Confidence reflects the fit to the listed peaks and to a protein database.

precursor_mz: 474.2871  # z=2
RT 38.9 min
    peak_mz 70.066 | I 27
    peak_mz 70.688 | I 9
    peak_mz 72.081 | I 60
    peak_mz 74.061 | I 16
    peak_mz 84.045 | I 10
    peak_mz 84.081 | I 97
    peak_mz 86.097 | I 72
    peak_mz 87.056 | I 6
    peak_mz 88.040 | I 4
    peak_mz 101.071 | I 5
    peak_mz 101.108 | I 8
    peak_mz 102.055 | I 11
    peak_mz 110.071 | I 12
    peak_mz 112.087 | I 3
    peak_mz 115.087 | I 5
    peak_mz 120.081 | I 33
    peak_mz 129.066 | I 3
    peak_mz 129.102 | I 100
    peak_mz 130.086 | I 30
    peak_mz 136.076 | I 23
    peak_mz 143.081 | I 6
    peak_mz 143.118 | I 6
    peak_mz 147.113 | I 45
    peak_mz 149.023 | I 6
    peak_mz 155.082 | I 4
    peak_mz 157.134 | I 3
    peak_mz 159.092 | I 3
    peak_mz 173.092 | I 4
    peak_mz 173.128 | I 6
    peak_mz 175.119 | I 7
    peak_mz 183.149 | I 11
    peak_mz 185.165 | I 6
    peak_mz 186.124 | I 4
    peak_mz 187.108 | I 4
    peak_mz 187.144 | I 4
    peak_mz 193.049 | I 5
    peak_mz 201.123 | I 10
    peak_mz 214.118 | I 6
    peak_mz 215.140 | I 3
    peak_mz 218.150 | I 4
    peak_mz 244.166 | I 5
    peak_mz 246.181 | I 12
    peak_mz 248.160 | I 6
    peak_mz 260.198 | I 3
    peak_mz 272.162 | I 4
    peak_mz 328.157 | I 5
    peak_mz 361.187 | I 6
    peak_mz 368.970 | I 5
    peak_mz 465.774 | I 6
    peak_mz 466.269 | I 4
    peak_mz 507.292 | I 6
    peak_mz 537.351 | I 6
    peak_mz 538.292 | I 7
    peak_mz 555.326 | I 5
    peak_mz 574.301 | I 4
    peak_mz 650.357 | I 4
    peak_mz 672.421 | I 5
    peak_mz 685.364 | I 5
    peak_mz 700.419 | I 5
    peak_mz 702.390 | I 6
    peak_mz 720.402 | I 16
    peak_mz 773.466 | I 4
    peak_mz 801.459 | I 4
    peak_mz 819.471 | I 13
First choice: KVNVNFVK
Est. probability: 99%
Molecular formula: C44H74N12O11
Calculated mass: 946.5600 Da
Bonds covered: 6 of 7
Precursor neutral mass: 946.560 Da
Order not fixed by the main ion series: N3-V4
Assigned peaks: {"imm. V": 72.08, "imm. K-NH3": 84.08, "imm. N": 87.06, "a1": 101.11, "imm. F": 120.08, "y1-H2O": 129.10, "y1-NH3": 130.09, "y1": 147.11, "y2": 246.18, "int. VNF": 361.19, "prec-NH3^2": 465.77, "y4": 507.29, "b5-NH3": 538.29, "b5": 555.33, "b6-NH3": 685.36, "b6": 702.39, "y6": 720.40, "a7": 773.47, "b7": 801.46, "y7": 819.47}

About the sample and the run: Digestion of the proteins employed trypsin. Acquisition: HCD on Q Exactive Plus.